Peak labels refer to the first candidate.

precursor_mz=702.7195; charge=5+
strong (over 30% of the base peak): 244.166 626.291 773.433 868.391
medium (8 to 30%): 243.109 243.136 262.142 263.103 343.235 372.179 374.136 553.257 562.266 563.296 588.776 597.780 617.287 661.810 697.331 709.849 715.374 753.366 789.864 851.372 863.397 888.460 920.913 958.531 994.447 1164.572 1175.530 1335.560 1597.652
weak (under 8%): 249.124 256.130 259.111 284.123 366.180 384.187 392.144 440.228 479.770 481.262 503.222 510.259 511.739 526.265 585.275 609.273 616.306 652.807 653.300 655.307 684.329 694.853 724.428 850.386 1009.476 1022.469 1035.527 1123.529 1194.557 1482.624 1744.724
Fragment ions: 244.166 y(2); 343.235 y(3); 724.428 y(6); 958.531 y(8); 479.770 y(8)++; 709.849 y(12)++; 789.864 y(13)++; 863.397 y(14)++; 920.913 y(15)++; 994.447 y(16)++; 243.109 b(2); 585.275 b(5); 753.366 b(7); 868.391 b(8); 1022.469 b(10); 511.739 b(10)++; 1123.529 b(11); 562.266 b(11)++; 1194.557 b(12); 597.780 b(12)++; 626.291 b(13)++; 661.810 b(14)++; 697.331 b(15)++; 850.386 b(8)-H2O; 851.372 b(8)-NH3; 503.222 b(10)-NH3++; 553.257 b(11)-H2O++; 588.776 b(12)-H2O++; 617.287 b(13)-H2O++; 652.807 b(14)-H2O++; 653.300 b(14)-NH3++; 256.130 internal-PGT; 263.103 internal-FD; 284.123 internal-PAD; 372.179 internal-PHH; 374.136 internal-EFD-H2O; 384.187 internal-PGTAG; 392.144 internal-EFD; 440.228 internal-ADRP; 481.262 internal-HMLV; 616.306 internal-PHHML; 715.374 internal-PHHMLV
Best match: NQADRPADPGTAGAAEFDFC(cam)GC(cam)GWPHHMLVPK
ID confidence: 99%
Elemental formula: C152H221N45O46S3
Precursor mass error: +3.2 ppm
Share of listed intensity explained: 76%
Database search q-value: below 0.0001
Measured neutral mass: 3508.561 Da
Order not fixed by the main ion series: N1-Q2, A3-R5, P6-A7, P9-G10, G21-W24, P25-H26, H27-L29, P31-K32

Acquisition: The sample was sourced from Bombyx mori. Conditions of this sample: material: whole animal; time: pupa, day 3 post-pupation; stage: pupa. The digesting enzyme was trypsin. MS/MS on Orbitrap Exploris 480, fragmentation by HCD.